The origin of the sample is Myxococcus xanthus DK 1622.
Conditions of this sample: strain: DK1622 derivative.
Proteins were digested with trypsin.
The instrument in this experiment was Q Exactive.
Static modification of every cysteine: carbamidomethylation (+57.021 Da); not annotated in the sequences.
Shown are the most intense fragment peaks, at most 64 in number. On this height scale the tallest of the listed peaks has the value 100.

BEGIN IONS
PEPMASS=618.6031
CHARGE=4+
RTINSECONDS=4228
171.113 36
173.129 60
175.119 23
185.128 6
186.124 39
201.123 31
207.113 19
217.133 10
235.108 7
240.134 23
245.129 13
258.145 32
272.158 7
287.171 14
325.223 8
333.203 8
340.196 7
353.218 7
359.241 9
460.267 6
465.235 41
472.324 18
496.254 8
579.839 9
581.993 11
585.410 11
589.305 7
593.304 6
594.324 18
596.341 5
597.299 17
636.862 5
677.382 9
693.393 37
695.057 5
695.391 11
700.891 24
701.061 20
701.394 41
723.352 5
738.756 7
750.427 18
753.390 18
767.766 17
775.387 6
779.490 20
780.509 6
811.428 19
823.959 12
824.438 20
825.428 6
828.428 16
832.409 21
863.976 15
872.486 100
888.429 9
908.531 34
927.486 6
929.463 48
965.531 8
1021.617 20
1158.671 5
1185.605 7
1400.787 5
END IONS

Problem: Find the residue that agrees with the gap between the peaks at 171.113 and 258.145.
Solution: The spacing comes out at 87.032. That corresponds to serine (S), residue mass 87.032.

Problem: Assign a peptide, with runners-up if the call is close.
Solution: GLSLATGKPFVGANHLEGHLLAIR (high)

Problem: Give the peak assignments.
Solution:
m/z 171.113: b2
m/z 173.129: internal LS-28
m/z 175.119: y1
m/z 185.128: internal LA
m/z 186.124: internal GK
m/z 201.123: internal LS
m/z 217.133: internal PF-28
m/z 240.134: b3-18
m/z 245.129: internal PF
m/z 258.145: b3
m/z 272.158: internal SLA
m/z 287.171: internal TGK
m/z 353.218: b4-18
m/z 359.241: y3
m/z 472.324: y4
m/z 579.839: y10^2
m/z 581.993: y16^3
m/z 585.410: y5
m/z 636.862: y11^2
m/z 677.382: y19^3
m/z 700.891: y13^2
m/z 701.061: y20^3
m/z 701.394: y20^3+i
m/z 738.756: y21^3
m/z 750.427: y14^2
m/z 767.766: y22^3
m/z 779.490: y7
m/z 823.959: y15^2
m/z 863.976: y16-17^2
m/z 872.486: y16^2
m/z 908.531: y8
m/z 1021.617: y9
m/z 1158.671: y10
m/z 1400.787: y13